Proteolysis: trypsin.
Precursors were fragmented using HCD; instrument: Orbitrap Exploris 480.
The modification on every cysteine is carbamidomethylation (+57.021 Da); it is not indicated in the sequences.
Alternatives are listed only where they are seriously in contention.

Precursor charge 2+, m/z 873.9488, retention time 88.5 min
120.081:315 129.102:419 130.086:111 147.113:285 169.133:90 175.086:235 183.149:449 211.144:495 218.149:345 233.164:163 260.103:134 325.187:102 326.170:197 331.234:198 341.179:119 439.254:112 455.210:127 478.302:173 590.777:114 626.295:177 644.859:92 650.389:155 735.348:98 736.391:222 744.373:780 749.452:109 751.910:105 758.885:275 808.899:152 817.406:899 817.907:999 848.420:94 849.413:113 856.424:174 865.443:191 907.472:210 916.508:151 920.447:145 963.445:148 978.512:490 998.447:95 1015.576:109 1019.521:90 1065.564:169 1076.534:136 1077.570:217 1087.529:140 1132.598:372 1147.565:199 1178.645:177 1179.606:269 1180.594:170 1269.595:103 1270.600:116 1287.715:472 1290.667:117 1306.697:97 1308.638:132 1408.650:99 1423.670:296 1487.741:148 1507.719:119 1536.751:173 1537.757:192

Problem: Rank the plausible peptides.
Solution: IPLDENSNDVTAFLAK, probability 99%

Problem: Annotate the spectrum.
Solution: immonium F 120.081 | y1-H2O 129.102 | y1-NH3 130.086 | y1 147.113 | a2 183.149 | b2 211.144 | y2 218.149 | internal PLD 326.170 | y3 331.234 | b4 439.254 | internal PLDE 455.210 | y4 478.302 | y6 650.389 | y7 749.452 | y15-NH3++ 808.899 | y15++ 817.406 | y15++ isotope 817.907 | prec-NH3++ 865.443 | b9 998.447 | y10 1065.564 | y11 1179.606 | b12 1269.595 | b12 isotope 1270.600 | y12 1308.638 | y13 1423.670 | y14 1536.751 | y14 isotope 1537.757